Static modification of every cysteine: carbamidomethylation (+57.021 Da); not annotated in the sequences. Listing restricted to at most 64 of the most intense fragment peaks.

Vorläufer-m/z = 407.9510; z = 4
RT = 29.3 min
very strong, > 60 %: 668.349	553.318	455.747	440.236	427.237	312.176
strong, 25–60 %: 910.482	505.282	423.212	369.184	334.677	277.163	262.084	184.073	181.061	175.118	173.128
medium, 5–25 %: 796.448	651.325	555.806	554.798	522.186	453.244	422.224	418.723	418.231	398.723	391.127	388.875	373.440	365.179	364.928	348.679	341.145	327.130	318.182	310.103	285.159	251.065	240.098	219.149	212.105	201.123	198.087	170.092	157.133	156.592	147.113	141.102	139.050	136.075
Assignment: NM(ox)EQTVK(gg)DLQHR
Chance of being right: 0.99
Could also be: nothing close
Modified residues: oxidation on M2 and a diglycine remnant of ubiquitin on K7; Calculated mass: 1627.7737 Da; Intensity explained: 61%; Bonds covered: 10 of 11; Observed mass: 1627.775 Da; Residues whose order the peaks leave open: N1-M2
Peaks accounted for: y5 668.35, y3 440.24, y2 312.18, y6^2 455.75, y4 553.32, y1 175.12, y5^2 334.68, y4^2 277.16, b2 262.08, y3-17 423.21, y7^2 505.28, TV-28 internal 173.13, y6 910.48, TV internal 201.12, b3 391.13, y5-17 651.33, y8^2 555.81, y3-18 422.22, y3-17^2 212.11, b3-64 327.13, b2-64 198.09, y2^2 156.59

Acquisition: The sample was prepared from Mus musculus. Sample details: material: tibialis anterior muscle (pooled); extract: diGly (K-ε-GG) ubiquitin remnant peptide enrichment. enzyme=trypsin. Acquired on Orbitrap Fusion Lumos with HCD.